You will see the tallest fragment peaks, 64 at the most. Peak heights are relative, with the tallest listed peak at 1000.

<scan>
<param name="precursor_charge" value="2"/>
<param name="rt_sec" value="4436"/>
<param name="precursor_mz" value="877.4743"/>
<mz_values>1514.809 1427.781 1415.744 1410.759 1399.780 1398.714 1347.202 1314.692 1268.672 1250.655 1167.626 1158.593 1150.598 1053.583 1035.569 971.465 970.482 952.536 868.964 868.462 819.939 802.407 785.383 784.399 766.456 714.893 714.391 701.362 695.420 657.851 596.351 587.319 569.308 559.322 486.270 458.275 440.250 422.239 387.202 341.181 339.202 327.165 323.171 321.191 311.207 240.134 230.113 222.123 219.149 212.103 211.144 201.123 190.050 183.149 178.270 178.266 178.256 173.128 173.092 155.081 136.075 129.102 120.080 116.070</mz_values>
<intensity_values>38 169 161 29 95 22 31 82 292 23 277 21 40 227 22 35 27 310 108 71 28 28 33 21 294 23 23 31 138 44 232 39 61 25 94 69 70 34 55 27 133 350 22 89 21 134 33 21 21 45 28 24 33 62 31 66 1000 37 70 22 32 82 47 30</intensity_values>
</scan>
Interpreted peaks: 116.070 y1 +P; 173.092 y2 +G; 230.113 y3 +G; 327.165 y4 +P; 440.250 y5 +I; 596.351 y6 +R; 695.420 y7 +V; 766.456 y8 +A; 952.536 y9 +W; 1053.583 y10 +T; 1167.626 y11 +N; 1268.672 y12 +T; 1415.744 y13 +F; 1514.809 y14 +V; 240.134 b2 +[Gln->pyro-Glu]-QK; 339.202 b3 +V; 486.270 b4 +F; 587.319 b5 +T; 701.362 b6 +N; 802.407 b7 +T; 1158.593 b10 +WAV; 1314.692 b11 +R; 657.851 b11 2+; 1427.781 b12 +I; 714.391 b12 2+; 819.939 b15 2+ +PGG; 155.081 y2-H2O; 212.103 y3-H2O; 1035.569 y10-H2O; 1150.598 y11-NH3; 1250.655 y12-H2O; 1398.714 y13-NH3; 222.123 b2-H2O; 321.191 b3-H2O; 569.308 b5-H2O; 784.399 b7-H2O; 785.383 b7-NH3; 970.482 b8-H2O; 971.465 b8-NH3; 1410.759 b12-NH3; 311.207 a3; 458.275 a4; 559.322 a5; 1399.780 a12; 868.462 precursor-H2O 2+; 868.964 precursor-NH3 2+; 183.149 int IP-CO; 211.144 int IP; 120.080 immonium F; 714.893 b12 2+ isotope
Candidates:
#1 [Gln->pyro-Glu]-QKVFTNTWAVRIPGGP 99%
Elemental formula: C82H124N22O21 | Theoretical neutral mass: 1752.9311 Da | Error: +1.7 ppm | Share of listed intensity explained: 75% | Bonds covered: 14 of 15 | Protein match: Furin (FURIN, P09958) | Residues: 27-42 | Species: Homo sapiens | Observed mass: 1752.934 Da

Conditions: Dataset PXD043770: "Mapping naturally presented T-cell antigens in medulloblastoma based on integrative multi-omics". The specimen is from Homo sapiens. Sample details: material: brain tumor tissue; clinical group: medulloblastoma; extract: HLA class II immunoprecipitation (Tü39 and L243). These are peptides measured without any protease digest. Measured on Orbitrap Fusion Lumos (HCD).